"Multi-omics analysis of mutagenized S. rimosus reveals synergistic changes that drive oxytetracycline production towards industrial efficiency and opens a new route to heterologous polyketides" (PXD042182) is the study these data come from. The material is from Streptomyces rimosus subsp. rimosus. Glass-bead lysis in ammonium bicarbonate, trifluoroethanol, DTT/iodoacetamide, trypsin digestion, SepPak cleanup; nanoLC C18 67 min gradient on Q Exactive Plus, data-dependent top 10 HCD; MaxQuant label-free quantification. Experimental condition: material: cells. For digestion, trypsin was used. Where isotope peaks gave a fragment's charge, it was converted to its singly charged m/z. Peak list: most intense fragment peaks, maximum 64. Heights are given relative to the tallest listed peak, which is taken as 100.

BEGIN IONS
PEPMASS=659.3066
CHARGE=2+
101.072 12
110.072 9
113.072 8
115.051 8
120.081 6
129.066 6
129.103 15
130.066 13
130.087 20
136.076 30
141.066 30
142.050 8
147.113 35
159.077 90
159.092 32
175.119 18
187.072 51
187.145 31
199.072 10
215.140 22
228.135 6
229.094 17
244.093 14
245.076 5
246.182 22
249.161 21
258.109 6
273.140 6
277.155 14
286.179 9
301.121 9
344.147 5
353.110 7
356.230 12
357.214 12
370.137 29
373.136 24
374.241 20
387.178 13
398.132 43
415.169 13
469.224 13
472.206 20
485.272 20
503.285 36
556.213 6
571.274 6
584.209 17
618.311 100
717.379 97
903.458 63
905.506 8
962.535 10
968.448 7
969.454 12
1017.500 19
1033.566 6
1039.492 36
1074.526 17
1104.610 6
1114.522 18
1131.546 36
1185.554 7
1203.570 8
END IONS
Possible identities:
1. N[Deamidated]AGGNWVDEQVK | moderate
Measured neutral mass: 1316.599 Da
Fragment ions: 147.11: y1+; 246.18: y2+; 374.24: y3+; 503.29: y4+; 618.31: y5+; 717.38: y6+; 903.46: y7+; 1017.50: y8+; 1074.53: y9+; 1131.55: y10+; 187.07: b2+; 244.09: b3+; 129.10: y1-H2O+; 130.09: y1-NH3+; 356.23: y3-H2O+; 357.21: y3-NH3+; 485.27: y4-H2O+; 1114.52: y10-NH3+; 1185.55: y11-NH3+; 398.13: b5-NH3+; 584.21: b6-NH3+; 159.08: a2+; 115.05: int(GG); 129.07: int(AG); 228.14: int(QV); 229.09: int(GGN); 245.08: int(DE); 258.11: int(EQ); 344.15: int(VDE); 373.14: int(DEQ); 472.21: int(VDEQ); 101.07: Q immonium; 159.09: W immonium